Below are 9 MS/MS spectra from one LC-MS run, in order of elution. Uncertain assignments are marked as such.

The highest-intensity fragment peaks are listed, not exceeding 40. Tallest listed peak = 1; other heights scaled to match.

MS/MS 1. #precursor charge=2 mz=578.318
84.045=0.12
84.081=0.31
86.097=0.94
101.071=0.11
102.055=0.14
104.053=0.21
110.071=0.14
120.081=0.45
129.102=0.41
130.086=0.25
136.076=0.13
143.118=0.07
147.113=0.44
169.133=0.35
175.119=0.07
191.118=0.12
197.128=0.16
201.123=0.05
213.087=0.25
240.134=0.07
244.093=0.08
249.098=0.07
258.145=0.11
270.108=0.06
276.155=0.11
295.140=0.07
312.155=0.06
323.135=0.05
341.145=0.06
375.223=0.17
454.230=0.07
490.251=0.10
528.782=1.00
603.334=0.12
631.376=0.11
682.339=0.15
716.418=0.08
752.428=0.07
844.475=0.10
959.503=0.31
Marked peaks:
y_1 147.113
y_2 276.155
y_3 375.223
y_4 490.251
y_5 603.334
y_6 716.418
y_8 844.475
y_9 959.503
y_10++ 528.782
b_2 197.128
b_3 312.155
y_1-H2O 129.102
y_1-NH3 130.086
y_2-H2O 258.145
a_2 169.133
internal PN(deam) 213.087
internal N(deam)GA 244.093
internal PN(deam)G 270.108
internal PN(deam)GA 341.145
internal PN(deam)GAL 454.230
E-H2O immonium 84.045
K-NH3 immonium 84.081
L/I immonium 86.097
E immonium 102.055
Assignment: VPN(deam)GALLDVEK, 0.99
Bond coverage: 9 of 10

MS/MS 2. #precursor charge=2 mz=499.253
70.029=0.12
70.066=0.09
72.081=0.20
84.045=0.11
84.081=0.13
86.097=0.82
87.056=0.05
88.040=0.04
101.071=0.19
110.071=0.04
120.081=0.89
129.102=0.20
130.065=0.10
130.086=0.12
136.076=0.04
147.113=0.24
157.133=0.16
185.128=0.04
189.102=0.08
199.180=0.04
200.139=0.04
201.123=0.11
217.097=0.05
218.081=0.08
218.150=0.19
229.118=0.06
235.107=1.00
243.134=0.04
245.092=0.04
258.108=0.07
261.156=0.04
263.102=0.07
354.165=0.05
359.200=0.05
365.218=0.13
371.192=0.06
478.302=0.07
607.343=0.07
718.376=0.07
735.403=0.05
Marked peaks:
y_1 147.113
y_2 218.150
y_3 365.218
y_4 478.302
y_5 607.343
y_6 735.403
b_2 263.102
y_1-H2O 129.102
y_1-NH3 130.086
y_2-H2O 200.139
y_2-NH3 201.123
y_6-NH3 718.376
y_6-H2O++ 359.200
b_2-H2O 245.092
a_1 88.040
a_2 235.107
internal EL 243.134
internal QE 258.108
internal QEL 371.192
E-H2O immonium 84.045
K-NH3 immonium 84.081
L/I immonium 86.097
Q immonium 101.071
F immonium 120.081
Assignment: N(deam)FQELFAK, 0.98
Bond coverage: 6 of 7

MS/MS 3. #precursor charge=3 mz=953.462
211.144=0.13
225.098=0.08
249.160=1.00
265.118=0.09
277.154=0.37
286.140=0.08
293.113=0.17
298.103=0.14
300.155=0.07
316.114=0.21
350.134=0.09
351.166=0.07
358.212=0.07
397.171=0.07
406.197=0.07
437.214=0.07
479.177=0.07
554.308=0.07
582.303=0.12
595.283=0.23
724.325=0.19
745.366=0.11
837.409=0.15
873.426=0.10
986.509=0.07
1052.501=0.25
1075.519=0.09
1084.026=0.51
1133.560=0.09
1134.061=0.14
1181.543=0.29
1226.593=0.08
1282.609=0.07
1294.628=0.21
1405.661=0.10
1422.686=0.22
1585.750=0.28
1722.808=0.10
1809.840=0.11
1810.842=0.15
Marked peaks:
y_3 437.214
y_5 595.283
y_6 724.325
y_7 837.409
y_9 1052.501
y_10 1181.543
y_11 1294.628
y_12 1422.686
y_13 1585.750
y_14 1722.808
y_15 1809.840
y_18++ 1084.026
y_19++ 1133.560
y_21++ 1226.593
b_2 277.154
b_3 406.197
y_12-NH3 1405.661
y_18-NH3++ 1075.519
y_22-NH3++ 1282.609
a_2 249.160
internal PL 211.144
internal SH 225.098
internal YE-CO 265.118
internal GEV 286.140
internal YE 293.113
internal EGE-H2O 298.103
internal EGE 316.114
internal YEG 350.134
internal PLF 358.212
internal YEGE 479.177
internal PLFSH 582.303
internal PLFSHY 745.366
y_19++ iso1 1134.061
y_15 iso1 1810.842
Assignment: LYEGEVPLFSHYQIESQIESAFDR via the M+1 peak, 0.99
Bond coverage: 15 of 23

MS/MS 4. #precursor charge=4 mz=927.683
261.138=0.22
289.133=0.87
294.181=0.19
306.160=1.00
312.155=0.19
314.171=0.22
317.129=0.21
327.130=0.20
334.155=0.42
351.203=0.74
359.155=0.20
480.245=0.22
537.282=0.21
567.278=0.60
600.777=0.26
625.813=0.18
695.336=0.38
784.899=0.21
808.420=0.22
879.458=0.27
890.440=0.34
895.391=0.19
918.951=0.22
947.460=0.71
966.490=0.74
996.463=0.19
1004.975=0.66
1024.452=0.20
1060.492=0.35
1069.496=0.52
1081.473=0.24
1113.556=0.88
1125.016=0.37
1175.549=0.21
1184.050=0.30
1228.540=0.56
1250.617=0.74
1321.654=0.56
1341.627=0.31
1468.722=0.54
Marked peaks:
y_2 294.181
y_3 351.203
y_4 480.245
y_5 567.278
y_6 695.336
y_7 808.420
y_8 879.458
y_9 966.490
y_10 1113.556
y_11 1250.617
y_11++ 625.813
y_12 1321.654
y_13 1468.722
y_16++ 890.440
y_17++ 918.951
y_18++ 947.460
y_19++ 1004.975
y_20++ 1069.496
y_22++ 1184.050
b_2 334.155
b_8 1024.452
b_9 1081.473
b_10 1228.540
b_11 1341.627
y_19-NH3++ 996.463
y_20-H2O++ 1060.492
y_21-NH3++ 1125.016
a_2 306.160
internal PDV 312.155
internal N(deam)GGP 327.130
internal TQE 359.155
Assignment: WFNEDKGFGFITQEN(deam)GGPDVFAHFSAIQSEGFK, 0.99
Bond coverage: 22 of 32

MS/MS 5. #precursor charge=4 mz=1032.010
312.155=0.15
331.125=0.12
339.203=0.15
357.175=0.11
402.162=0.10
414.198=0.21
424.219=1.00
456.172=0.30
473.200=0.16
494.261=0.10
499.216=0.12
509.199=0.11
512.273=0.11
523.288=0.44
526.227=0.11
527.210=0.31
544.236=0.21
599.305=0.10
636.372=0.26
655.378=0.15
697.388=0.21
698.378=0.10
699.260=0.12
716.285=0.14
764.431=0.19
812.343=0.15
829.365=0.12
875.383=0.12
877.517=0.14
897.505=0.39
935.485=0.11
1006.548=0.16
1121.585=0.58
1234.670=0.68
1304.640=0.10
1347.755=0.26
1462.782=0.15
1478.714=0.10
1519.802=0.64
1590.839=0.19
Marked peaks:
y_8 935.485
b_7 697.388
b_9 897.505
b_24++ 1304.640
Assignment: TVGKPVDTVPQIFIDQDHIGGC(cam)TEFEAYAKENLGLFD via the M+1 peak, 0.60; or none of these, 0.40

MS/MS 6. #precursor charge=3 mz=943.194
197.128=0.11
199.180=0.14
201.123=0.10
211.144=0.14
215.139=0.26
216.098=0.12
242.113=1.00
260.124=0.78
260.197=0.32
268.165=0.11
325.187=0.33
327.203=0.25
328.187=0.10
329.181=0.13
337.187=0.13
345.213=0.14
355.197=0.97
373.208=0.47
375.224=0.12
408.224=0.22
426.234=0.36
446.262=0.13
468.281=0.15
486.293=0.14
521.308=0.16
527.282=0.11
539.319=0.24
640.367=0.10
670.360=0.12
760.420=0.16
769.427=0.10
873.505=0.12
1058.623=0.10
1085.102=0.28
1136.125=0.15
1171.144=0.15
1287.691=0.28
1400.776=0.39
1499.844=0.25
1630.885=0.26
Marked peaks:
y_2 260.197
y_3 375.224
y_4 446.262
y_7 760.420
y_8 873.505
y_10 1058.623
y_12 1287.691
y_13 1400.776
y_14 1499.844
y_15 1630.885
y_20++ 1085.102
y_22++ 1171.144
b_3 260.124
b_4 373.208
b_5 486.293
b_3-H2O 242.113
b_4-H2O 355.197
b_5-H2O 468.281
b_6-H2O 539.319
b_7-H2O 640.367
a_4 345.213
internal TL-H2O 197.128
internal SL 201.123
internal PL 211.144
internal TL 215.139
internal NT 216.098
internal PLN 325.187
internal VLD 328.187
internal LNT 329.181
internal TPLN 426.234
internal PLNTLM 670.360
Assignment: SATLIATPLNTLMVLDNGKINSLADLK via the M+1 peak, 0.99
Bond coverage: 14 of 26

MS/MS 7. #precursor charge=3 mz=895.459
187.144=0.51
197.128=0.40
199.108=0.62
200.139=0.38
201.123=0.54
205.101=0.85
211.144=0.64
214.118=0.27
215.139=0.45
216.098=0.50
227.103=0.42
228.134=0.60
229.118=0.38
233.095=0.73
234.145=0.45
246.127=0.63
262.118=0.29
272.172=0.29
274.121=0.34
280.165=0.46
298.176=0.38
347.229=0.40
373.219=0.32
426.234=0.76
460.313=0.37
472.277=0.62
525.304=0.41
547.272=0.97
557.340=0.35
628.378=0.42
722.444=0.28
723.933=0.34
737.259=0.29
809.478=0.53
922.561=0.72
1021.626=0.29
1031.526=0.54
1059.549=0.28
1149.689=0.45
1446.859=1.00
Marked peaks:
y_2 234.145
y_3 347.229
y_4 460.313
y_6 722.444
y_7 809.478
y_8 922.561
y_9 1021.626
y_10 1149.689
y_13 1446.859
y_13++ 723.933
b_2 274.121
b_6 737.259
a_2 246.127
internal VPT-H2O 280.165
internal VPT 298.176
internal QVPT 426.234
internal PTVQV 525.304
Assignment: C(cam)LNDSM(ox)WSQVPTVQVISYVLLSK via the M+1 peak, 0.98
Bond coverage: 11 of 22

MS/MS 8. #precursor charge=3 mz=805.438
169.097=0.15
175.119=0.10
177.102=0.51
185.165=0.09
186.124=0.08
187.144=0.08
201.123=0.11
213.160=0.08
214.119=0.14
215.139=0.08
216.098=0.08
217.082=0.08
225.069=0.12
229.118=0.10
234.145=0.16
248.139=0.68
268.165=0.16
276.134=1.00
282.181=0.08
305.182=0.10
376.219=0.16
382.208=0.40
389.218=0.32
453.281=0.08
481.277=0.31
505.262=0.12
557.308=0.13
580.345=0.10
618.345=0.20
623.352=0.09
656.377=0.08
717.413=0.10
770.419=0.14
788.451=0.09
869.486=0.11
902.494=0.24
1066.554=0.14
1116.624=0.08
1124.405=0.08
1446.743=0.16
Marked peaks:
y_2 234.145
y_3 305.182
y_4 376.219
y_5 505.262
y_6 618.345
y_7 717.413
y_8 788.451
y_9 902.494
y_11 1116.624
y_14 1446.743
b_2 276.134
b_3 389.218
b_5 557.308
b_6 656.377
b_7 770.419
b_8 869.486
a_1 177.102
a_2 248.139
internal PA 169.097
internal VL-CO 185.165
internal VN-CO 186.124
internal TI-CO 187.144
internal VL 213.160
internal VN 214.119
internal TI 215.139
internal NT 216.098
internal TD 217.082
internal PAV 268.165
internal ALP 282.181
internal PAVN 382.208
internal PAVNV 481.277
internal PAVNVV 580.345
Assignment: (cam)-FALPAVNVVNTDTINAVLEAASK, 0.75; or none of these, 0.25

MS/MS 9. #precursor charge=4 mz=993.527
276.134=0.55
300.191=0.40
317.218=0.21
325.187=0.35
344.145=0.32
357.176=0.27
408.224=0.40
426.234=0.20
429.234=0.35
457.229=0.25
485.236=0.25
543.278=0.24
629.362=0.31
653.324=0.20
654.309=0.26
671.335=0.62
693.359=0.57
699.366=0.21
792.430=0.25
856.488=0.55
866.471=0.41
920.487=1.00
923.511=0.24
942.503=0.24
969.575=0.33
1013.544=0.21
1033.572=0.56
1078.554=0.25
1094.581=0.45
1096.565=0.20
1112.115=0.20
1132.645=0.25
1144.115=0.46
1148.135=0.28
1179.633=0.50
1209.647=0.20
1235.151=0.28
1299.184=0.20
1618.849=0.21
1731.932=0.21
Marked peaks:
y_3 317.218
y_6 693.359
y_7 792.430
y_9 920.487
y_10 1033.572
y_11 1132.645
y_15 1618.849
y_16 1731.932
y_16++ 866.471
y_20++ 1094.581
y_21++ 1144.115
y_22++ 1179.633
b_3 300.191
b_4 429.234
b_5 543.278
b_6 671.335
b_10 1096.565
b_11 1209.647
y_6-CH4SO 629.362
y_9-CH4SO 856.488
y_10-CH4SO 969.575
y_21-CH4SO++ 1112.115
y_23-NH3++ 1235.151
y_24-NH3++ 1299.184
b_6-H2O 653.324
b_6-NH3 654.309
b_10-H2O 1078.554
internal FQ 276.134
internal PNL 325.187
internal DDL 344.145
internal LEN 357.176
internal PNLT 426.234
internal DDLI 457.229
internal LENQ 485.236
Assignment: SVLENQPNLTLFQQAVDDLIIENDKVIGAVTQM(ox)GLK via the M+1 peak, 0.85; or none of these, 0.15
Bond coverage: 17 of 35

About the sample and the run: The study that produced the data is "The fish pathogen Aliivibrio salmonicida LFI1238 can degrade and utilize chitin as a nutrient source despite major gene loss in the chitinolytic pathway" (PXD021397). Sample organism: Aliivibrio salmonicida LFI1238. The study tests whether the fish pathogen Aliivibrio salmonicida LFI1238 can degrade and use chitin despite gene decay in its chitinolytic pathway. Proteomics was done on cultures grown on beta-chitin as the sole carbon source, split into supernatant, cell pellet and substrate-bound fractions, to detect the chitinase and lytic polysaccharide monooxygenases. Sample details: strain: LFI1238; medium: minimal medium with 1% beta-chitin as sole carbon source; time: mid-exponential phase. Cleaved with trypsin. Peptides were fragmented with HCD and the spectra were recorded on Q Exactive.